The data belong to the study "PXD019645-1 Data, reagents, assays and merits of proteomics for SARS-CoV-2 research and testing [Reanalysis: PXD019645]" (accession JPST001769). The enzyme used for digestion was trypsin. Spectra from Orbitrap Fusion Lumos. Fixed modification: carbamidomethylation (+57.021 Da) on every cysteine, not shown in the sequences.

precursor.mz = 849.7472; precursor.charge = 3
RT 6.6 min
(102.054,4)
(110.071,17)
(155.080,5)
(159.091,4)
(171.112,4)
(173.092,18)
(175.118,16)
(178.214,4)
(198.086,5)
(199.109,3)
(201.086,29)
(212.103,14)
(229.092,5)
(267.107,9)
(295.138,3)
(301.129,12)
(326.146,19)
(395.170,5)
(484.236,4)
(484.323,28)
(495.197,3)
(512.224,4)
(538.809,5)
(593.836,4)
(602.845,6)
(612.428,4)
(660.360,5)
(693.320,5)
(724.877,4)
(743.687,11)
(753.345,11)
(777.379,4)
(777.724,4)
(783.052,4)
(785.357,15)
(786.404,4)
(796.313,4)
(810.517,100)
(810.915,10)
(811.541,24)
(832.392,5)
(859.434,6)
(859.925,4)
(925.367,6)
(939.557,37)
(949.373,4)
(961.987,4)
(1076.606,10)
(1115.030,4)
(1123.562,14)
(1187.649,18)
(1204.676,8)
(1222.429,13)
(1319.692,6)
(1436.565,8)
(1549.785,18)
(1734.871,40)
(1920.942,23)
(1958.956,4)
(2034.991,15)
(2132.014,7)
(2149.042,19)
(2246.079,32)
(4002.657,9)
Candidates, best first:
  AETPNNWNATEDQHEPTKPLVR - firm
Modifications: none | Calculated monoisotopic mass: 2546.2150 Da | Error: +1.9 ppm | Bonds covered: 17 of 21 | Neutral mass: 2546.220 Da
Peaks accounted for: 102.05 = imm(E); 110.07 = imm(H); 159.09 = imm(W); 171.11 = internal TP-CO; 173.09 = a2; 175.12 = y1; 199.11 = internal TP; 201.09 = b2; 212.10 = internal PN; 229.09 = internal NN; 267.11 = internal HE; 301.13 = internal NW; 326.15 = internal PNN; 484.32 = y4; 512.22 = internal PNNW; 538.81 = y9^2; 593.84 = y10-H2O^2; 602.85 = y10^2; 612.43 = y5; 660.36 = y11^2; 724.88 = y12^2; 783.05 = y20^3; 796.31 = b7-NH3; 810.52 = y7; 810.92 = y14^2; 859.43 = y15-NH3^2; 939.56 = y8; 1076.61 = y9; 1115.03 = y19-NH3^2; 1123.56 = y19^2; 1187.65 = y10-NH3; 1204.68 = y10; 1319.69 = y11; 1549.79 = y13; 1734.87 = y15; 1920.94 = y16; 2034.99 = y17; 2132.01 = y18-NH3; 2149.04 = y18; 2246.08 = y19